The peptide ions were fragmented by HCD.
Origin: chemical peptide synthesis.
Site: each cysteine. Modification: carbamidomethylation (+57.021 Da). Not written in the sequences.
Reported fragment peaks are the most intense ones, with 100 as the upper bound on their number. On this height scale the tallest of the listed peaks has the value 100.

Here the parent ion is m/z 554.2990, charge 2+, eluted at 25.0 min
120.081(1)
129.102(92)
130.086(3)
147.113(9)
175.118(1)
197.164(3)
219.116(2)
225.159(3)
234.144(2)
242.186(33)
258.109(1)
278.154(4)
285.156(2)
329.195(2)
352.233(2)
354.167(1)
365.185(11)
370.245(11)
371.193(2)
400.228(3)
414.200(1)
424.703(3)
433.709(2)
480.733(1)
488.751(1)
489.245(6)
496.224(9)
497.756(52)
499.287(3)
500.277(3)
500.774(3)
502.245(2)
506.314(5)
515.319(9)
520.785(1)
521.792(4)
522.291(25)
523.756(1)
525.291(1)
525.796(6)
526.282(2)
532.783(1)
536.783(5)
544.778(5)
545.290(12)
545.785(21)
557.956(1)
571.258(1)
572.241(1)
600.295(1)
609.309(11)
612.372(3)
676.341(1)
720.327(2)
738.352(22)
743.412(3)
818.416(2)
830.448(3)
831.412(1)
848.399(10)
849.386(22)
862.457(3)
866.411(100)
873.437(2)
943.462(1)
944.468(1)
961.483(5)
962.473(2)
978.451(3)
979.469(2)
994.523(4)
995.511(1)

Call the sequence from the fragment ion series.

From precursor m/z 554.2990 and charge 2+, the neutral mass comes to 1106.583 Da.

From a start of water plus a proton (19.018), the y ions read from the C-terminal end:
y1 147.113: +128.095 = K
y2 278.154: +131.041 = M
y3 365.185: +87.031 = S
y4 496.224: +131.039 = M
y5 609.309: +113.085 = L/I
y6 738.352: +129.043 = E
y7 866.411: +128.059 = Q
Subtracting the last y ion from MH+: 241.18 = tentatively K + L/I, order unknown

b-ion series, N-terminus onward, starting at 1.007 (a proton):
b2 242.186: +241.179 = tentatively K + L/I, order unknown
b3 370.245: +128.059 = Q
b4 499.287: +129.042 = E
b5 612.372: +113.085 = L/I
b6 743.412: +131.040 = M
b7 830.448: +87.036 = S
b8 961.483: +131.035 = M
From the end of the b ladder to the whole peptide (MH+, less water): 128.10 = K

Sequence with mass gaps: <gap 241.179>QELMSMK. L is written for L/I.

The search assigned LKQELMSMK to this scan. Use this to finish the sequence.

LK weighs 241.179, for the gap of 241.179.
Its calculated mass is 1106.583 Da, and the precursor gives 1106.583.

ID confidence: 99%
Interpreted peaks: 129.102 [y1-H2O], 130.086 [y1-NH3], 147.113 [y1], 225.159 [b2-NH3], 242.186 [b2], 258.109 [int QE], 278.154 [y2], 352.233 [b3-H2O], 365.185 [y3], 370.245 [b3], 371.193 [int QEL], 424.703 [y7-H2O^2+], 433.709 [y7^2+], 488.751 [y8-H2O^2+], 489.245 [y8-NH3^2+], 496.224 [y4], 497.756 [y8^2+], 499.287 [b4], 545.290 [precursor-H2O^2+], 545.785 [precursor-NH3^2+], 609.309 [y5], 612.372 [b5], 738.352 [y6], 743.412 [b6], 830.448 [b7], 848.399 [y7-H2O], 849.386 [y7-NH3], 866.411 [y7], 961.483 [b8]